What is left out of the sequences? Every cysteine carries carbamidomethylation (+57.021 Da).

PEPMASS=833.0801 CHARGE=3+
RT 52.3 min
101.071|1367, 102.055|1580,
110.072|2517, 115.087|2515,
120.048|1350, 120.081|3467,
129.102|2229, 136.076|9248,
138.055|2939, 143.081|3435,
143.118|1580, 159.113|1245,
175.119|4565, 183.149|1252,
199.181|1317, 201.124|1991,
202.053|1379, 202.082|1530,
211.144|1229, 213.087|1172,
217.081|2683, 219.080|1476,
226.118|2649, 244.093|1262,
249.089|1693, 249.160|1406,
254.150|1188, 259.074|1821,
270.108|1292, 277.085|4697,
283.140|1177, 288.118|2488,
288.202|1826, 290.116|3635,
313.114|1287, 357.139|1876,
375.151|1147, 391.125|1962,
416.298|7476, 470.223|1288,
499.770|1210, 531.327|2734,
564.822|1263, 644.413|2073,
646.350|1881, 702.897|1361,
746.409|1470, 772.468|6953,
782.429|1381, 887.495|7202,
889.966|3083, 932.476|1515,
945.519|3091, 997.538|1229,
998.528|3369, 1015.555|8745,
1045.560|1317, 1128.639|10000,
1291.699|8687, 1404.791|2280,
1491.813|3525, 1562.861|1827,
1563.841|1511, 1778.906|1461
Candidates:
  AAM[Oxidation]ENSVSEASLYLQDQLDKLR (firm)
Mods: oxidation on M3
Theoretical neutral mass: 2496.2166 Da
Explained intensity: 77%
Bonds covered: 16 of 21
Taxon: Homo sapiens
Precursor neutral mass: 2496.218 Da
Residues the ladder does not order: E4-V7, S8-E9
Interpreted peaks:
101.071: imm. Q
102.055: imm. E
115.087: a2
136.076: imm. Y
143.081: b2
175.119: y1
201.124: int. SL
202.082: int. NS
217.081: int. SE
219.080: int. AM[Oxidation]
226.118: b3-64
244.093: int. EN
249.089: int. M[Oxidation]E-28
259.074: int. M[Oxidation]E-18
270.108: int. SEA-18
277.085: int. M[Oxidation]E
288.118: int. SEA
288.202: y2
290.116: b3
375.151: int. SEAS
391.125: int. M[Oxidation]EN
416.298: y3
499.770: y8-17^2+
531.327: y4
564.822: y9^2+
644.413: y5
646.350: y10^2+
702.897: y11^2+
746.409: y12^2+
772.468: y6
887.495: y7
889.966: y15^2+
997.538: y8-18
998.528: y8-17
1015.555: y8
1128.639: y9
1291.699: y10
1404.791: y11
1491.813: y12
1562.861: y13

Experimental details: The biological material was derived from Homo sapiens. Conditions of this sample: material: ejaculated spermatozoa. Protein cleavage by trypsin. Fragmentation type: HCD.